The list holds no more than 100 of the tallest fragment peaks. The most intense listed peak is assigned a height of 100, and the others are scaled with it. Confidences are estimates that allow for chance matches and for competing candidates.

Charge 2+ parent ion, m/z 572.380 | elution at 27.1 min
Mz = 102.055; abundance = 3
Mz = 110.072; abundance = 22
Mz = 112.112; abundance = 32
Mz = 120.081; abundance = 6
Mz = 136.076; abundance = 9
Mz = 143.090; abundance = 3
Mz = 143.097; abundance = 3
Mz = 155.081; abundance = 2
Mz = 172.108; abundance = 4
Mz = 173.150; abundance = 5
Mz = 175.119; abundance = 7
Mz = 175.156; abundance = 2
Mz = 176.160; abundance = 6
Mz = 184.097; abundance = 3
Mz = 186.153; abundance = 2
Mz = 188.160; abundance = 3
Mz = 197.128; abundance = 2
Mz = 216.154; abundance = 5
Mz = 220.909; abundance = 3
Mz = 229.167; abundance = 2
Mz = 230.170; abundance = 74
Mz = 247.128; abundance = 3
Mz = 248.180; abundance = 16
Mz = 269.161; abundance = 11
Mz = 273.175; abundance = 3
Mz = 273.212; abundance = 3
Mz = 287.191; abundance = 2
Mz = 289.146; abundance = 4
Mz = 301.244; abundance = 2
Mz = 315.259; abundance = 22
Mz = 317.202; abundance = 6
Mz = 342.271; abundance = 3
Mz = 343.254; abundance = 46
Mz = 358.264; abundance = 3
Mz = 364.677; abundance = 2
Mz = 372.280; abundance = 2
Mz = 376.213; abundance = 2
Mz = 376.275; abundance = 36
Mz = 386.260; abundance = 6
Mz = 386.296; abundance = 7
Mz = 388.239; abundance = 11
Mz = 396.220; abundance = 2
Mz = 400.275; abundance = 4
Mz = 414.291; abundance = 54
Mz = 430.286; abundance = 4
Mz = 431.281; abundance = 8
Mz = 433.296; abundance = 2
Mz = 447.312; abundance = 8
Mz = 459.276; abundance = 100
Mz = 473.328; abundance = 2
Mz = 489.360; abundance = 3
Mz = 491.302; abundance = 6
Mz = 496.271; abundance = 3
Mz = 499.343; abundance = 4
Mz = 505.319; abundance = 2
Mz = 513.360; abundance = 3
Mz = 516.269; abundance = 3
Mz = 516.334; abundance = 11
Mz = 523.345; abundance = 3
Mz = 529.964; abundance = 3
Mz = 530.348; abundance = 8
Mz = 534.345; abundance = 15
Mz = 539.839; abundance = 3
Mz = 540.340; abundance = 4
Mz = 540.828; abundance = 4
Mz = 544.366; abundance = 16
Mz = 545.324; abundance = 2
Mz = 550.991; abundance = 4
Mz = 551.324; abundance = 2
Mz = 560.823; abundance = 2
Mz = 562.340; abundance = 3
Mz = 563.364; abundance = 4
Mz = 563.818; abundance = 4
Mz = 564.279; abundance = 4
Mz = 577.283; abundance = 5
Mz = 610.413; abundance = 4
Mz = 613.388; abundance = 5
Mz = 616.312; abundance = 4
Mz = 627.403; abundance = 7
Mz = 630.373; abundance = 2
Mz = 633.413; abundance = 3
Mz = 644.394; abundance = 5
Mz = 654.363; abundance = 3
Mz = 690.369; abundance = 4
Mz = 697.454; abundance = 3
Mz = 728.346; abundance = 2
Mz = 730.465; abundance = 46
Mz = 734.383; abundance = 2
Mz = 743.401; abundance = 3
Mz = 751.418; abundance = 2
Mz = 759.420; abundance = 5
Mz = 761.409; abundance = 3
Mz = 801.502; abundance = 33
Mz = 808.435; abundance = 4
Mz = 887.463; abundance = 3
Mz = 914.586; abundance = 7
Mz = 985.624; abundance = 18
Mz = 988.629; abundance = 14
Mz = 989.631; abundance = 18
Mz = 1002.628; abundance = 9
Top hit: (tmt)-IAPVSAK(tmt)
Posterior probability: 99%
Modifications: a TMT 6/10/11-plex tag on the N-terminus and a TMT 6/10/11-plex tag on K7
Chemical formula: C47[13C]8H96N10[15N]2O13
Calculated monoisotopic mass: 1142.7429 Da
Matched intensity: 40%
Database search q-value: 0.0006
Species: Oceanidesulfovibrio marinus
Fragment matches: 230.170 cleaved tag | 414.291 b2 | 343.254 b1 | 730.465 y5 | 376.275 y1 | 801.502 y6 | 315.259 a1 | 534.345 y3 | 516.334 y3-H2O | 447.312 y2 | 386.296 a2 | 430.286 y2-NH3 | 610.413 b4 | 633.413 y4 | 358.264 y1-H2O

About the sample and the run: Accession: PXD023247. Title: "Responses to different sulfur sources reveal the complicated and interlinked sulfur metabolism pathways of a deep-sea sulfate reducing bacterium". Organism(s): Oceanidesulfovibrio marinus. The protein sample was treated with trypsin for digestion. Spectra were acquired by HCD fragmentation; the instrument was Q Exactive Plus.